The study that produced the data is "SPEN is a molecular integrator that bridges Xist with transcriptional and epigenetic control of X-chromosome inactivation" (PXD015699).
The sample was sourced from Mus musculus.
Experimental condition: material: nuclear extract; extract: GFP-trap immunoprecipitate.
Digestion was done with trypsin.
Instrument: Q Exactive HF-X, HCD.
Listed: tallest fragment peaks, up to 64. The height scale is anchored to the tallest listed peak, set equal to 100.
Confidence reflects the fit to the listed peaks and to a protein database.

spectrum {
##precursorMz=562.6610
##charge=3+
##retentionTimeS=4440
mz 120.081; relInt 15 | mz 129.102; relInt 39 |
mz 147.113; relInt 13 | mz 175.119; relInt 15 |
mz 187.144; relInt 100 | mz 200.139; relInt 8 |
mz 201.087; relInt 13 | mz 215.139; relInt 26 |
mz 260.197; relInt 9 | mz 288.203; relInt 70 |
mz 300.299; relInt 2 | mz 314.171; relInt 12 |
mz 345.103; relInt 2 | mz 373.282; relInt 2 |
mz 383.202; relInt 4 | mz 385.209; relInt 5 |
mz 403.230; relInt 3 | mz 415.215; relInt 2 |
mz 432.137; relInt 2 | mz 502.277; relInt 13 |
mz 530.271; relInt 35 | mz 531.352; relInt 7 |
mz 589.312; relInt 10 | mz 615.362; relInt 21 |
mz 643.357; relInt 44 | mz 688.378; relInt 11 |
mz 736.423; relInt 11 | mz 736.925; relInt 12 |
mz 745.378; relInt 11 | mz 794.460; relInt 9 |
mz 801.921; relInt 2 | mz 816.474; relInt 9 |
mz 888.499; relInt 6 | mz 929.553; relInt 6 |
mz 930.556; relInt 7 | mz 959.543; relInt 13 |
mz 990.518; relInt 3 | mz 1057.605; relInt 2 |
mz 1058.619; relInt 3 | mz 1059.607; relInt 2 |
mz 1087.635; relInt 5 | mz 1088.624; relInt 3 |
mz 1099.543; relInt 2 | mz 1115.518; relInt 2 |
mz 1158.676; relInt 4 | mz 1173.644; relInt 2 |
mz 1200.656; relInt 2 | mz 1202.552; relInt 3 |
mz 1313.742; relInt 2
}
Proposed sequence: TLAEIAKAELDGTILK 99%
Mods: none; Formula: C75H132N18O25; Error: +0.0 ppm; Bonds covered: 10 of 15; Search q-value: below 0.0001; Measured neutral mass: 1684.961 Da
Peak labels: 129.10 y1-H2O; 147.11 y1; 187.14 y3^2; 215.14 b2; 260.20 y2; 314.17 internal-LAE; 373.28 y3; 385.21 internal-AEIA; 415.22 b4; 531.35 y5; 736.42 y14^2; 736.93 y14^2 M+1; 888.50 y8; 959.54 y9; 1087.64 y10; 1158.68 y11